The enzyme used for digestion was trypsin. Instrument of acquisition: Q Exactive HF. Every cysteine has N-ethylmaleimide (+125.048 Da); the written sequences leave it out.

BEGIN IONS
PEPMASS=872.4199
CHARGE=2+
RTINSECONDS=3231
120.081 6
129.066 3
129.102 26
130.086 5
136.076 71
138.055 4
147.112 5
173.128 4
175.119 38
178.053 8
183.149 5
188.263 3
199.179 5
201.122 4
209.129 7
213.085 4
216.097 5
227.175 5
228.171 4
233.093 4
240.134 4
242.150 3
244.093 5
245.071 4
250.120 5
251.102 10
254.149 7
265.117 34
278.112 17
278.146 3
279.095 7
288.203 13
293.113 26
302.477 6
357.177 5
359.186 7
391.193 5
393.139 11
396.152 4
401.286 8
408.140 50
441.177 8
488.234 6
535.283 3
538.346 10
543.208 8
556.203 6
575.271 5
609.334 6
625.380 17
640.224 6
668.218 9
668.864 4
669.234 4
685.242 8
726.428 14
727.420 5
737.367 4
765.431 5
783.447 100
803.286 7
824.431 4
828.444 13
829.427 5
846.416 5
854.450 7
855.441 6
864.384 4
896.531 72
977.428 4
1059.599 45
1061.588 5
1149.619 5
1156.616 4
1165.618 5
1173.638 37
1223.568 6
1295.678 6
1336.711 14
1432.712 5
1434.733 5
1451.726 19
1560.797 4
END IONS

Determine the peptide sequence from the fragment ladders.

Converting the precursor at m/z 872.4199 (2+) to neutral mass gives 1742.825 Da.

y ions, from the C-terminus, starting at water plus a proton (19.018):
y1 175.119: +156.101 = R
y2 288.203: +113.084 = L/I
y3 401.286: +113.083 = L/I
y4 538.346: +137.060 = H
y5 625.380: +87.034 = S
y6 726.428: +101.048 = T
y7 783.447: +57.019 = G
y8 896.531: +113.084 = L/I
y9 1059.599: +163.068 = Y
y10 1173.638: +114.039 = N
y11 1336.711: +163.073 = Y
y12 1451.726: +115.015 = a mass that would fit D
Taking the last y ion from MH+ leaves 292.11 = perhaps E + Y (order unknown)

b ions in order from the N-terminus, measured from a proton (1.007):
b2 293.113: +292.106 = perhaps E + Y (order unknown)
b3 408.140: +115.027 = a mass that would fit D
b5 685.242: +277.102 = perhaps N + Y (order unknown)

Putting the steps together: [gap 292.106][gap 115.027]YNYLGTSHLLR. This is not a full sequence. L is written for L/I.

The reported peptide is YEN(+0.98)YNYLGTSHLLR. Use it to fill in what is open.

YE accounts for the 292.106 gap (calc. 292.106).
N(+0.98) accounts for the 115.027 gap (calc. 115.027).
Peptide mass: 1742.826 Da (calculated).

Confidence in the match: 99%
What each peak is:
783.45 → y(7)
896.53 → y(8)
136.08 → imm Y
408.14 → b(3)
1059.60 → y(9)
175.12 → y(1)
1173.64 → y(10)
265.12 → a(2)
293.11 → b(2)
1451.73 → y(12)
278.11 → int YN
625.38 → y(5)
726.43 → y(6)
1336.71 → y(11)
288.20 → y(2)
393.14 → int N(+0.98)YN
538.35 → y(4)
251.10 → int N(+0.98)Y-CO
668.22 → b(5)-NH3
401.29 → y(3)
685.24 → b(5)
441.18 → int YNY
279.10 → int N(+0.98)Y
556.20 → int N(+0.98)YNY
250.12 → int YN-CO
199.18 → int LL-CO
765.43 → y(7)-H2O
227.18 → int LL
1156.62 → y(10)-NH3